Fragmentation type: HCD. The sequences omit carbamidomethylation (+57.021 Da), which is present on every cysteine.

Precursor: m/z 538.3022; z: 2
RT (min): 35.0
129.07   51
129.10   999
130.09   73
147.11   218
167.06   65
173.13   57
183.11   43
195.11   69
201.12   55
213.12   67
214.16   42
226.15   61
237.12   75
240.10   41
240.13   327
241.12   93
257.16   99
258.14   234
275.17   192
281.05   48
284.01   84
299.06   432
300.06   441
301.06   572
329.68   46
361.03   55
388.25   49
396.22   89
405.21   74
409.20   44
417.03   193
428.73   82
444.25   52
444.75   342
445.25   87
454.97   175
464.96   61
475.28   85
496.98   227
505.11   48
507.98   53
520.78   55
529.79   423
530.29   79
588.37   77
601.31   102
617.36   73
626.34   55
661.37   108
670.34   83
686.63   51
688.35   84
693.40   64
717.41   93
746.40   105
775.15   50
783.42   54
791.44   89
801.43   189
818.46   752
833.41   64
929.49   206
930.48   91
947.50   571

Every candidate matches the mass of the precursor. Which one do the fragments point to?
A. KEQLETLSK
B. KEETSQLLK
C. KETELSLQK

The answer is C. Matched b and y ion counts: 5 for A, 6 for B and 13 for C.

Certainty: 0.99
Explained peaks:
129.10: y1-H2O
130.09: y1-NH3
147.11: y1
173.13: internal LS-CO
183.11: internal LS-H2O
201.12: internal LS
240.13: b2-H2O
241.12: b2-NH3
257.16: y2-H2O
258.14: b2
275.17: y2
388.25: y3
475.28: y4
588.37: y5
601.31: b5
670.34: b6-H2O
688.35: b6
717.41: y6
783.42: b7-H2O
801.43: b7
818.46: y7
929.49: b8
930.48: y8-NH3
947.50: y8